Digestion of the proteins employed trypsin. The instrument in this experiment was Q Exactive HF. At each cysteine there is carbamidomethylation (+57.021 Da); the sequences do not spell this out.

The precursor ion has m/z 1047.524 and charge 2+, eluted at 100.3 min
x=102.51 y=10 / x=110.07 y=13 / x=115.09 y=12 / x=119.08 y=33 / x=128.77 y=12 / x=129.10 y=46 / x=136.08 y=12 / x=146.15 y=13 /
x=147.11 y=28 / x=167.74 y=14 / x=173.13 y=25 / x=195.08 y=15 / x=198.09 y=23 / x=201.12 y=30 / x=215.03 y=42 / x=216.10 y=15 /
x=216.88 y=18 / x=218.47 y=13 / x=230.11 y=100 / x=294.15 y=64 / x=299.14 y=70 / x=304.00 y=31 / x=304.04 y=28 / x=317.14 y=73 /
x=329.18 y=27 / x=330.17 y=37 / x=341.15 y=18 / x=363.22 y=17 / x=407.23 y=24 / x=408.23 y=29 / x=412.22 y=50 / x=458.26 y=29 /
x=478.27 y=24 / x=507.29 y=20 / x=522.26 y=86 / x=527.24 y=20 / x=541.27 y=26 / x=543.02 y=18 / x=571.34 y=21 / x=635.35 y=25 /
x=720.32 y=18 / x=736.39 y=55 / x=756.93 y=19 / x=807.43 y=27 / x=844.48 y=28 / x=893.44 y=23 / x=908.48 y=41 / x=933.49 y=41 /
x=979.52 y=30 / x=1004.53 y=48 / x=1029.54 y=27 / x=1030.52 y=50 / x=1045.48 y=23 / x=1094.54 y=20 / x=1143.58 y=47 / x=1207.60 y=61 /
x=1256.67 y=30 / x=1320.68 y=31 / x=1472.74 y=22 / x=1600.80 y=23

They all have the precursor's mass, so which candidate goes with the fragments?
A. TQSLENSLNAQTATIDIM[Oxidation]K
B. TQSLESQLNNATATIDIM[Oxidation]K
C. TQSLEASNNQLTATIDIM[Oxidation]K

B, peptide TQSLESQLNNATATIDIM[Oxidation]K. Totals of matched b and y ions: 10 for A, 13 for B and 10 for C.

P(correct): 99%
Labelled peaks:
129.10 → y1-H2O
147.11 → y1
173.13 → int. SL-CO
198.09 → int. QS-H2O
201.12 → int. SL
216.10 → int. QS
230.11 → b2
294.15 → y2
299.14 → b3-H2O
317.14 → b3
329.18 → int. QSL
330.17 → int. SLE
407.23 → y3
412.22 → b4-H2O
458.26 → y4-CH4SO
522.26 → y4
541.27 → b5-H2O
571.34 → y5-CH4SO
635.35 → y5
736.39 → y6
807.43 → y7
908.48 → y8
979.52 → y9
1207.60 → y11
1320.68 → y12